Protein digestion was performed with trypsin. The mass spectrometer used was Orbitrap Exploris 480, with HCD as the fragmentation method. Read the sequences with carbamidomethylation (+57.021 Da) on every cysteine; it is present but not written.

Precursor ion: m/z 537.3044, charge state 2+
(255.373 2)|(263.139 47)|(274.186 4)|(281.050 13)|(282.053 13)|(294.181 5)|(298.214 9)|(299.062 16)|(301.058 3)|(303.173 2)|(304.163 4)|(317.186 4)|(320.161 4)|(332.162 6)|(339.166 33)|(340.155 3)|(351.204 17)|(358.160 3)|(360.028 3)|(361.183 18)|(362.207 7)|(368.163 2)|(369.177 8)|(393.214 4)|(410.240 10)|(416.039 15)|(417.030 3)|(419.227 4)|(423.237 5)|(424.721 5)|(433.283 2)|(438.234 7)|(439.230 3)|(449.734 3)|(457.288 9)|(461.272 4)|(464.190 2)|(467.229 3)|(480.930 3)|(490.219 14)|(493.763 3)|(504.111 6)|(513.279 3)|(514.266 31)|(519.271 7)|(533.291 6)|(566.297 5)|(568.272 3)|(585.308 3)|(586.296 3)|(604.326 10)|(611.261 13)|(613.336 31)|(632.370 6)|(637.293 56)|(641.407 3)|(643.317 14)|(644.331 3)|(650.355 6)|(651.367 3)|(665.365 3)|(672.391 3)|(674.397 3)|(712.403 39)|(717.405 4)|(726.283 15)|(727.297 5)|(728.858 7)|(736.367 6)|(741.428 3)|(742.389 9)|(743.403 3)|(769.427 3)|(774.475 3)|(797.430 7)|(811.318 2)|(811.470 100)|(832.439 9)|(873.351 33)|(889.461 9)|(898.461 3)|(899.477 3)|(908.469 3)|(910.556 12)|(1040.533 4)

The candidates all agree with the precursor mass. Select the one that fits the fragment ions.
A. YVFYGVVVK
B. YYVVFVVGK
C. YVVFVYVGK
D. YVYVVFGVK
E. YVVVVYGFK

YVVVVYGFK, option E. Series b and y, matched ions: 3 for A, 1 for B, 5 for C, 3 for D and 9 for E.

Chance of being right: 99%
Assigned peaks:
| m/z | ion |
|---|---|
| 811.470 | y(7) |
| 263.139 | b(2) |
| 712.403 | y(6) |
| 613.336 | y(5) |
| 514.266 | y(4) |
| 351.204 | y(3) |
| 298.214 | int. VVV |
| 362.207 | b(3) |
| 294.181 | y(2) |
| 320.161 | int. VYG |
| 419.227 | int. VVYG |
| 461.272 | b(4) |
| 467.229 | int. VYGF |
| 433.283 | a(4) |
| 368.163 | int. YGF |
Probably co-isolated: RLGEELAEAALPGRK, charge 3, m/z 537.31; its peaks: y(4) 457.288, y(6) 641.407, b(8) 898.461, b(10) 1040.533